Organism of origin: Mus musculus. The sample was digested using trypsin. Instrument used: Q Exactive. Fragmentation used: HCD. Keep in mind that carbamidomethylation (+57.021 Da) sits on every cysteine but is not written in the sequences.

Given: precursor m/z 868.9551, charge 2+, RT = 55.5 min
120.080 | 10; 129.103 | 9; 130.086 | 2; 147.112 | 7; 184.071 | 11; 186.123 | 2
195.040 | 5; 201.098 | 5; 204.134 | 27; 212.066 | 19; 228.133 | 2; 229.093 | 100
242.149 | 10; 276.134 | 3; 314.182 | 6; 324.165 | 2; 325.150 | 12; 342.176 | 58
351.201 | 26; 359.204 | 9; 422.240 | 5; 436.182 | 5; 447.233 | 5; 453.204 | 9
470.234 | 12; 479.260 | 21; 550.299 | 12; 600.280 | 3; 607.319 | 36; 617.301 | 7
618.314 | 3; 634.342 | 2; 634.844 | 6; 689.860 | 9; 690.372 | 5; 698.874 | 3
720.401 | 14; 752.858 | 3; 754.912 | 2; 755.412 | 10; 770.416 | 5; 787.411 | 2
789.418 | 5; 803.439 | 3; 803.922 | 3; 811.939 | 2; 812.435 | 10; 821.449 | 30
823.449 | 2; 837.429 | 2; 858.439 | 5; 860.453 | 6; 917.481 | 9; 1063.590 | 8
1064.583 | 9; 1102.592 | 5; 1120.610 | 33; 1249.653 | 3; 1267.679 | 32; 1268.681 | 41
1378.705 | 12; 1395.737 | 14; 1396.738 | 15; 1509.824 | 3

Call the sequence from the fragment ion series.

Precursor record: m/z 868.9551 | charge 2+ | neutral mass 1735.896 Da.

The y series goes from the C-terminus, and its starting value is water plus a proton (19.018):
y1 147.112: +128.094 = K
y2 204.134: +57.022 = G
y3 351.201: +147.067 = F
y4 422.240: +71.039 = A
y5 479.260: +57.020 = G
y6 550.299: +71.039 = A
y7 607.319: +57.020 = G
y8 720.401: +113.082 = L/I
y9 821.449: +101.048 = T
y? 1063.590: +242.141 = a gap (could be E + L/I, or K + N, in either order)
y? 1120.610: +57.020 = G
y? 1267.679: +147.069 = F
y? 1395.737: +128.058 = Q
Final y -> MH+: 341.17 = a gap that this step does not resolve

The b series is read from the N-terminus and starts from a proton (1.007):
b2 229.093: +228.086 = a gap (could be M + P, or N + N, in either order)
b3 342.176: +113.083 = L/I
b4 470.234: +128.058 = Q
b5 617.301: +147.067 = F

Putting the steps together: [228.086 Da]LQFG[242.141 Da]TLGAGAFGK. This is not a full sequence. Read L as L or I.

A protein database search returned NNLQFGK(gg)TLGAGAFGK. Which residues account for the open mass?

- NN: calculated 228.086, observed 228.086
- K(gg): calculated 242.138, observed 242.141
The whole peptide comes to 1735.901 Da, against 1735.896 measured.

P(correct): 99%
Labelled peaks:
147.112 y1
204.134 y2
351.201 y3
422.240 y4
479.260 y5
550.299 y6
607.319 y7
720.401 y8
821.449 y9
1063.590 y10
1120.610 y11
1267.679 y12
634.342 y12(2+)
1395.737 y13
754.912 y14(2+)
811.939 y15(2+)
229.093 b2
342.176 b3
470.234 b4
617.301 b5
129.103 y1-H2O
130.086 y1-NH3
186.123 y2-H2O
803.439 y9-H2O
1102.592 y11-H2O
1249.653 y12-H2O
1378.705 y13-NH3
689.860 y13-NH3(2+)
212.066 b2-NH3
324.165 b3-H2O
325.150 b3-NH3
453.204 b4-NH3
600.280 b5-NH3
201.098 a2
314.182 a3
860.453 p-NH3(2+)
228.133 internal-NL
242.149 internal-LQ
276.134 internal-QF
447.233 internal-FGK(gg)
120.080 immonium F
1268.681 y12 isotope
1396.738 y13 isotope